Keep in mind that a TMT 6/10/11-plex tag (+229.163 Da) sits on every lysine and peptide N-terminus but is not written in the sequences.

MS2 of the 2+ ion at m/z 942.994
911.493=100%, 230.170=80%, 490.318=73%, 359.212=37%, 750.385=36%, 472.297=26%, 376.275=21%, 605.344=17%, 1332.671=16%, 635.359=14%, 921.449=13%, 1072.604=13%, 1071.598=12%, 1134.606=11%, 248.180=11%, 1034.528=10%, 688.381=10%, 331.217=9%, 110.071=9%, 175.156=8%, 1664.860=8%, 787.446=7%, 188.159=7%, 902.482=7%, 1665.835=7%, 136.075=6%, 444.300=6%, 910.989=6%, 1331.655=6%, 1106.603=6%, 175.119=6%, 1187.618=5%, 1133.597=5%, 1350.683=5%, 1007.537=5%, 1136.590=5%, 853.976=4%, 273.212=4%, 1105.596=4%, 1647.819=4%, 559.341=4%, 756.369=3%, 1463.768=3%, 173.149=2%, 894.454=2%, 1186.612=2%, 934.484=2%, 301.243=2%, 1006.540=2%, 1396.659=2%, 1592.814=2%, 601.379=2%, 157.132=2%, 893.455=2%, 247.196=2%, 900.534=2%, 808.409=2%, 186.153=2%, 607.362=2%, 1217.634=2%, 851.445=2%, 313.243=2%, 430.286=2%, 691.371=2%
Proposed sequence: ELYN[+0.9840]GNIVM[+15.9949]N[+0.9840]NK 95%
Modifications: deamidation on N4, oxidation on M9 and deamidation on N10 | Monoisotopic mass: 1883.9705 Da | Bonds covered: 10 of 11 | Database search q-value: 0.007 | Protein match: Dynamin N-terminal domain-containing protein (PF3D7_0821000, Q8IB44) | Residues whose order the peaks leave open: G5-N6
Peak identities:
cleaved tag: 230.170
y2: 490.318
b1: 359.212
b4: 750.385
b2: 472.297
y1: 376.275
y3: 605.344
b3: 635.359
b6: 921.449
y8-64 M+1: 1072.604
y8-64: 1071.598
b7: 1034.528
y4-64: 688.381
a1: 331.217
y5-64: 787.446
immonium Y: 136.075
a2: 444.300
precursor-64^2: 910.989
b8: 1133.597
precursor-17^2: 934.484
a7: 1006.540
y10-17: 1396.659
a6: 893.455
y6-64: 900.534
a3: 607.362
y5: 851.445

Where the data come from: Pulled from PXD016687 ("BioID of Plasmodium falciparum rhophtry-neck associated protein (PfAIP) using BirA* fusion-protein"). The biological source of the sample is Plasmodium falciparum. Conditions of this sample: material: schizont-infected erythrocytes; genotype: PfAIP-2xFKBP-GFP with mCherry-FRB-BirA* ligase; extract: streptavidin enrichment of biotinylated proteins; method: TMT labelling, nanoLC-MS/MS Q Exactive Plus, positive DDA; mixed samples: rapalog-treated and untreated. Proteins were cut into peptides with trypsin.